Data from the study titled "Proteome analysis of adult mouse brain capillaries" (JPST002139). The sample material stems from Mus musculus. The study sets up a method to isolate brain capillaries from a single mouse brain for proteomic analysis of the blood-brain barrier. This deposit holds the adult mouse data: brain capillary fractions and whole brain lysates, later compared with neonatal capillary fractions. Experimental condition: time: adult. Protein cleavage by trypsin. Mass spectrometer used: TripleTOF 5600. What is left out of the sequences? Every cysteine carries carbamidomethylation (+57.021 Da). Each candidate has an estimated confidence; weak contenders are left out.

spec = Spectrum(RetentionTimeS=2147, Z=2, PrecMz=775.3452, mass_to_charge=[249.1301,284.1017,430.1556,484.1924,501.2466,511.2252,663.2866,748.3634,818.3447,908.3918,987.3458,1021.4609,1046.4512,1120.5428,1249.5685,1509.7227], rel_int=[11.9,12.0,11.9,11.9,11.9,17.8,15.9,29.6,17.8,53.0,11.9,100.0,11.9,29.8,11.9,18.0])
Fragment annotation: 748.3634 is y6; 908.3918 is y7 +C; 1021.4609 is y8 +I; 1120.5428 is y9 +V; 1249.5685 is y10 +E; 430.1556 is b4
Suggested sequence: ADNEVICTSYYSK - strong, 90%
PTMs: only the fixed ones; Calculated monoisotopic mass: 1548.6766 Da; Precursor error: -0.5 ppm; Intensity explained: 63%; Organism: Mus musculus; Neutral mass: 1548.676 Da